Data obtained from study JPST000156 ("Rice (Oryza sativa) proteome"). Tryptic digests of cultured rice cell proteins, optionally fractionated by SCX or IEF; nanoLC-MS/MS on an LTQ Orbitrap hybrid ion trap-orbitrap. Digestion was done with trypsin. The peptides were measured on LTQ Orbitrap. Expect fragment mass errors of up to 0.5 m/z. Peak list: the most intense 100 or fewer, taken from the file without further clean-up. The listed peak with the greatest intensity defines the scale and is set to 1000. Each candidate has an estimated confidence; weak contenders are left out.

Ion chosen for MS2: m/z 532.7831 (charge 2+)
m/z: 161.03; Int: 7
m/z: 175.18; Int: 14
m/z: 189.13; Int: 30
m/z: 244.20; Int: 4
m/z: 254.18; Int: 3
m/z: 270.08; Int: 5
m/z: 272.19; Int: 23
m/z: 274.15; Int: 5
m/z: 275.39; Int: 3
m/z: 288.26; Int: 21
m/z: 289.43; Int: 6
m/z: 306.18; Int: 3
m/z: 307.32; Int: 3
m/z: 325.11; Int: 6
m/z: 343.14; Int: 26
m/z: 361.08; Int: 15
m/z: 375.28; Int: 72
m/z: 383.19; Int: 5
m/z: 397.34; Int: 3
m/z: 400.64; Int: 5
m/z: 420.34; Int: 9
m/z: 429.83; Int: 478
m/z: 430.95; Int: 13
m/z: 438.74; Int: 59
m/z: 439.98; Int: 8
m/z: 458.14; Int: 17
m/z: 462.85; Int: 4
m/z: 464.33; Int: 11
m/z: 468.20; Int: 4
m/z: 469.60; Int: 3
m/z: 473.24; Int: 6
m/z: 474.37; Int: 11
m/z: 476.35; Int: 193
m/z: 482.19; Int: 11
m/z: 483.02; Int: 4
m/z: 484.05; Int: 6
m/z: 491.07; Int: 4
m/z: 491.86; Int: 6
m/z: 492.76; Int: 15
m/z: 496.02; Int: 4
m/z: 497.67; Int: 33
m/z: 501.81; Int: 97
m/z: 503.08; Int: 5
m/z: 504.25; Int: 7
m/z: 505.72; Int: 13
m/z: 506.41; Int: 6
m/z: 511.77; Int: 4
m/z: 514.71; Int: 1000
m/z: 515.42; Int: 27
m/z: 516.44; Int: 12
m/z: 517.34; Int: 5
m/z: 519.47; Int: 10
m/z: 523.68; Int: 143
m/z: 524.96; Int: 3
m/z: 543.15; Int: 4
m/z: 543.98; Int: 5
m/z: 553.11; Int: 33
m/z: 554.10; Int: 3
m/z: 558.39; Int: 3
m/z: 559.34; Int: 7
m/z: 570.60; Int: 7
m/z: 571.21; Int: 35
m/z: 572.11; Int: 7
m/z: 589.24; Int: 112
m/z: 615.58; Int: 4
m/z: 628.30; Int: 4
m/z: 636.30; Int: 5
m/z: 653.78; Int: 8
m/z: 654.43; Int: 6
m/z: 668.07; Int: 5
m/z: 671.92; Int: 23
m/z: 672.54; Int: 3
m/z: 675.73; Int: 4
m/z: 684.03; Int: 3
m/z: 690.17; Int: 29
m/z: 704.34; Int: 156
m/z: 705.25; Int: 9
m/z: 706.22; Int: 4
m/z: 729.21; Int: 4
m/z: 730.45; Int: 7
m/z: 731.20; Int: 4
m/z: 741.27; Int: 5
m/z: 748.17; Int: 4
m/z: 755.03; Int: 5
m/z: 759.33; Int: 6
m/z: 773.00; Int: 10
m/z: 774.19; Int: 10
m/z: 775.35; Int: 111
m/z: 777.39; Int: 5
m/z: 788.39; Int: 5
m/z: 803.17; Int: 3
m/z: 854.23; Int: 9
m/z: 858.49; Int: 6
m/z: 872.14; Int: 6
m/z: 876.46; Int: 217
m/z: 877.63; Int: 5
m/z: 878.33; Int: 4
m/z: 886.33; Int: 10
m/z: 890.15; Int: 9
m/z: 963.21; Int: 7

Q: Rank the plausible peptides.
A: TSTADITSLR
Certainty: almost certain, 99%
Other candidates: n/a

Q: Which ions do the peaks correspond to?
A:
m/z 429.83: y(8)-H2O^2
m/z 876.46: y(8)
m/z 476.35: y(4)
m/z 704.34: y(6)
m/z 523.68: prec-H2O^2
m/z 589.24: b(6) or y(5)
m/z 775.35: y(7)
m/z 375.28: y(3)
m/z 438.74: y(8)^2
m/z 189.13: b(2)
m/z 690.17: b(7)
m/z 343.14: b(4)-H2O
m/z 272.19: b(3)-H2O
m/z 288.26: y(2)
m/z 705.25: y(6) M+1
m/z 877.63: y(8) M+1

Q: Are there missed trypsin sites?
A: No, none.

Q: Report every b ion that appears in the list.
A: b2 and b7.

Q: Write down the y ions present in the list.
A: y2, y3, y4, y6, y7 and y8.

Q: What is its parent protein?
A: 4-hydroxy-tetrahydrodipicolinate synthase (Os04g0254000, Q0JEK1), residues 73 to 82; number of other genes with the same peptide: 2.